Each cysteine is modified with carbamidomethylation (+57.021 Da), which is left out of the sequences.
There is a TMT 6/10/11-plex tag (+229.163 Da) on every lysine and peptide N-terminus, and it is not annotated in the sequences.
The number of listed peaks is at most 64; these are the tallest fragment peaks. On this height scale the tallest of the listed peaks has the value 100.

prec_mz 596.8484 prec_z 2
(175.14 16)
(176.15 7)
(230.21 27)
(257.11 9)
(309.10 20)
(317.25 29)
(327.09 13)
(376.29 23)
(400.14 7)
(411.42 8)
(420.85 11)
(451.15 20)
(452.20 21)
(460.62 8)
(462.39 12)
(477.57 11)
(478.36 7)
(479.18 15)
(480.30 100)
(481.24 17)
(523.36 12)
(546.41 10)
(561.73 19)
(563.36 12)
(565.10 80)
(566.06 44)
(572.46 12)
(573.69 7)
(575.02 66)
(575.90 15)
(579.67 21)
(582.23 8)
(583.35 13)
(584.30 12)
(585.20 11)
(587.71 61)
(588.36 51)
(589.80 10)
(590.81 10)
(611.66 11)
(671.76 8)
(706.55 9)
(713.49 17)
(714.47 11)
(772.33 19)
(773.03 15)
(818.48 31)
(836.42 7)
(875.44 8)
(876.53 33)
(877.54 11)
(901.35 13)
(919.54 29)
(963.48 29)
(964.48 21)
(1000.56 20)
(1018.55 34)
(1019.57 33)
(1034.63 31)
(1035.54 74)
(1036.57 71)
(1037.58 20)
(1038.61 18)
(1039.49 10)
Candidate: SYLPQTVR
Est. probability: 95%
Formula: C51[13C]4H90N13[15N]O15
Monoisotopic mass: 1191.6815 Da
Precursor mass error: +0.7 ppm
From protein: Interleukin-6 receptor subunit beta (IL6ST, P40189)
Position in protein: 904-911
Species: Homo sapiens
Measured neutral mass: 1191.682 Da
Stretches of unproven order: L3-Q5
Ions assigned: b2 480.30 | p-18^2 587.71 | b7 1018.55 | y7 876.53 | b5 818.48 | b1 317.25 | b6 919.54 | a2 452.20 | b7-18 1000.56 | y6 713.49 | b2 iso1 481.24 | y1 175.14 | y5-17 583.35 | y7 iso1 877.54 | y6 iso1 714.47 | y5-18 582.23

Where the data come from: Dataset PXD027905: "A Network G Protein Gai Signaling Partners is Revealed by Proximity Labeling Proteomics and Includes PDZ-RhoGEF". The sample is from Homo sapiens. Cleaved with trypsin. The mass spectrometer used was Orbitrap Fusion, with CID as the fragmentation method. Fragment masses are of low resolution, good to about 0.5 m/z.